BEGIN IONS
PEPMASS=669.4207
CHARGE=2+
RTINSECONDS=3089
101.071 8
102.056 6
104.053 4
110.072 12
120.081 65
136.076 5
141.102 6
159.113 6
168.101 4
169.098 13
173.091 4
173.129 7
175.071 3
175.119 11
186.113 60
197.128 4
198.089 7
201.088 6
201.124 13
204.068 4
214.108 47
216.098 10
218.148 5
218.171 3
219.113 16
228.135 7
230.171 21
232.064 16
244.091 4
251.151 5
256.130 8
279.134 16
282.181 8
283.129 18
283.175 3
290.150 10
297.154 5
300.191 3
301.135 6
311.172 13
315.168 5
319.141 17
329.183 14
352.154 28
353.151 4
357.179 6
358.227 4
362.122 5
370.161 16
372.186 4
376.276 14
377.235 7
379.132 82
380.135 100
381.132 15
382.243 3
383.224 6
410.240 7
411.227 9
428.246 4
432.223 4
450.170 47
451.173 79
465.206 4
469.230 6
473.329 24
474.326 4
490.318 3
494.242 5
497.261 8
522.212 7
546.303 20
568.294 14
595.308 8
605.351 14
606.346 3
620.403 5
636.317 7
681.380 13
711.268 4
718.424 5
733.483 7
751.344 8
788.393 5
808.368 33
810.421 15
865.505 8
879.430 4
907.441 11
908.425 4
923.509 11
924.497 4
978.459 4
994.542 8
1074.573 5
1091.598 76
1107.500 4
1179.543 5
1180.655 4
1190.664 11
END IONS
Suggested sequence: (tmt)-FLDIFPK(tmt), probable
Calculated mass: 1336.8161 Da | Bond coverage: 6 of 6 | Neutral mass: 1336.827 Da
Ion assignments:
120.081 → immonium F
230.171 → whole tag
376.276 → y1
377.235 → b1
473.329 → y2
490.318 → b2
605.351 → b3
620.403 → y3
733.483 → y4
865.505 → b5

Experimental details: The specimen is from Rattus norvegicus. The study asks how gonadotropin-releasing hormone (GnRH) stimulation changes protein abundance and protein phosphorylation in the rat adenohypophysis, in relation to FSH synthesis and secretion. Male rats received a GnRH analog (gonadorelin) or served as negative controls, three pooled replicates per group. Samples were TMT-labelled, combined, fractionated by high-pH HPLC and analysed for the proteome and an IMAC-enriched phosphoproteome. Conditions of this sample: material: adenohypophysis; multiplexed conditions: negative control and GnRH (gonadorelin) treated. Peptides were produced with trypsin as the protease. These are HCD spectra acquired on Q Exactive HF.